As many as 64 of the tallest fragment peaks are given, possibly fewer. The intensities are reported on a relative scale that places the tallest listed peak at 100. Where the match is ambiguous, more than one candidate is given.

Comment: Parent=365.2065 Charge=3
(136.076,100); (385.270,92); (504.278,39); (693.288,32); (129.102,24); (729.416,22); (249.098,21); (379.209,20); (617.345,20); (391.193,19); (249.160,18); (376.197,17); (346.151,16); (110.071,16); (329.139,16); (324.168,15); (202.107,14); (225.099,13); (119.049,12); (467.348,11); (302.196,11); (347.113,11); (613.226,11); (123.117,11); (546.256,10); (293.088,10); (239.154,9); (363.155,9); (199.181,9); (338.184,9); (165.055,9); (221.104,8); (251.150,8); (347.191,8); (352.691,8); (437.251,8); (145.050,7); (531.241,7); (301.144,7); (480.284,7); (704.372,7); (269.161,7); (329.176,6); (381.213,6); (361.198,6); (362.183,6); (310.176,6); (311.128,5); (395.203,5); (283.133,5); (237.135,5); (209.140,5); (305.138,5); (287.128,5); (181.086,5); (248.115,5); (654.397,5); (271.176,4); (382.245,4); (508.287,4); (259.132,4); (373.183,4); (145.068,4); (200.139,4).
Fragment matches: y2 +KY = 310.18, y3 +A = 381.21, y4 +V = 480.28, y5 +H = 617.35, y6 +S = 704.37, y6++ = 352.69, a2 = 249.16, internal SHV = 324.17, internal LSH = 338.18, internal SHVA = 395.20, internal LSHV = 437.25, H immonium = 110.07, Y immonium = 136.08
Suggested sequence: YILSHVAKY
Estimated probability: 99%
Theoretical neutral mass: 1092.5968 Da
Error: +0.8 ppm
Cleavages seen: 5 of 8
Species: Homo sapiens
Precursor neutral mass: 1092.598 Da
Stretches of unproven order: Y1-L3, K8-Y9

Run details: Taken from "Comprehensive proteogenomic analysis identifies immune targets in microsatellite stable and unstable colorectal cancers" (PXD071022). Material from Homo sapiens was analysed. Recorded for this sample: material: primary tumor tissue (colon); clinical group: colorectal adenocarcinoma; extract: HLA class I peptides (W6/32 immunoprecipitation). No protease digestion was performed before the peptides were measured. MS/MS acquired on Orbitrap Ascend.